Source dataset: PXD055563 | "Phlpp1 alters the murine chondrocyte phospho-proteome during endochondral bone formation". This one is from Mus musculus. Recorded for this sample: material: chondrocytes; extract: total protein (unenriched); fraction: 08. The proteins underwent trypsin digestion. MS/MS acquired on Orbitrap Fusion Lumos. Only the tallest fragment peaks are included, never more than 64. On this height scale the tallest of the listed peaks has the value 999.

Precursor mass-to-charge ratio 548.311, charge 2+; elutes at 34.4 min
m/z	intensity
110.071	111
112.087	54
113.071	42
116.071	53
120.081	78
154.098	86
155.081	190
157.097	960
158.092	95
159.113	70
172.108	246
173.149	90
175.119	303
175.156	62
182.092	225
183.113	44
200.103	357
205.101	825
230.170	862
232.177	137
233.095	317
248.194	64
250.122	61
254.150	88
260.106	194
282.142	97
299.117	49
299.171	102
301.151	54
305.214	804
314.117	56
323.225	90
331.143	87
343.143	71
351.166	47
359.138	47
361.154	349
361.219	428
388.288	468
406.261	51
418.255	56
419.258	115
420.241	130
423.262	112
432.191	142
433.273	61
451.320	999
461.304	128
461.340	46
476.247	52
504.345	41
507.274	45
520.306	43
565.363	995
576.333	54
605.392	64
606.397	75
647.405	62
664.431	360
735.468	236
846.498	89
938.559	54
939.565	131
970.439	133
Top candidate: TMQAVNK[+304.2071] - confident, 98%
Modified residues: a TMTpro tag on K7
Chemical formula: C40[13C]7H83N11[15N]2O14S
Calculated mass: 1094.6079 Da
Explained intensity: 43%
Bond coverage: 5 of 6
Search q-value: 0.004
Organism: Mus musculus
Fragment ions: {"y1": 451.320, "y2": 565.363, "y3": 664.431, "y4": 735.468, "b2": 233.095, "b3": 361.154, "b4": 432.191, "y3-NH3": 647.405, "y5-NH3": 846.498, "b3-H2O": 343.143, "a2": 205.101, "int QAV": 299.171, "int MQA": 331.143, "intact tag": 305.214}